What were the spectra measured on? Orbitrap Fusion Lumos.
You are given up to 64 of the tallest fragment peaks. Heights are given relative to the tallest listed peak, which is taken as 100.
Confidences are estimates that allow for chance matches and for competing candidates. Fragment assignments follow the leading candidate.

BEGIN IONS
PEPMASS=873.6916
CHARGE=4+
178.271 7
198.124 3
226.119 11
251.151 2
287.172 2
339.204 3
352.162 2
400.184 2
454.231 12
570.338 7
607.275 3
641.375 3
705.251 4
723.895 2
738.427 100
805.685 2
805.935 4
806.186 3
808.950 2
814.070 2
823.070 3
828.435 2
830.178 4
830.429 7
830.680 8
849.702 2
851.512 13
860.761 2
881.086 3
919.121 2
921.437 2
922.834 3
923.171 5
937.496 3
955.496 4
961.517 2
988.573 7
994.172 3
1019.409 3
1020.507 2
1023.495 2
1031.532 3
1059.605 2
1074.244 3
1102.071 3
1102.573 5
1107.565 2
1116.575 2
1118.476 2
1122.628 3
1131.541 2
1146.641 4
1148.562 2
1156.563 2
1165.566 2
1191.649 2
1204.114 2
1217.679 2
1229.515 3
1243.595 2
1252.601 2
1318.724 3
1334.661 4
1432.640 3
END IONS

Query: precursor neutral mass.
The neutral mass is 3490.737 Da, from (m/z − 1.00728) × 4.

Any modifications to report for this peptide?
Yes. Modification(s): phosphorylation on S11.

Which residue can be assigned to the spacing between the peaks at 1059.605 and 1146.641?
They sit 87.036 apart, and that matches serine (S) (residue mass 87.032).

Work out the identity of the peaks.
738.43: y(8), 851.51: y(9), 454.23: internal PQLD, 226.12: internal PQ, 830.68: y(31)^4+ 2nd isotope, 830.43: y(31)^4+ isotope, 570.34: y(6), 988.57: y(10), 1102.57: y(22)^2+ isotope, 830.18: y(31)^4+, 955.50: y(27)^3+, 1146.64: y(12), 1031.53: y(29)^3+, 1102.07: y(22)^2+, 641.38: y(7), 198.12: internal PQ-28, 937.50: y(19)^2+, 339.20: internal PQL, 1122.63: b(10), 881.09: b(24)^3+, 1318.72: y(14), 251.15: internal HL, 1243.60: b(23)-18^2+, 1217.68: y(13), 1059.61: y(11), 400.18: b(4), 808.95: y(17)^2+, 723.90: y(15)^2+, 1191.65: b(11)-98, 1252.60: b(23)^2+, 1023.50: b(18)^2+

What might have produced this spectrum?
SSPQLDPLRKS[+79.9663]PTMEQAVQTASAHLPAPAAVGR (confidence 90%)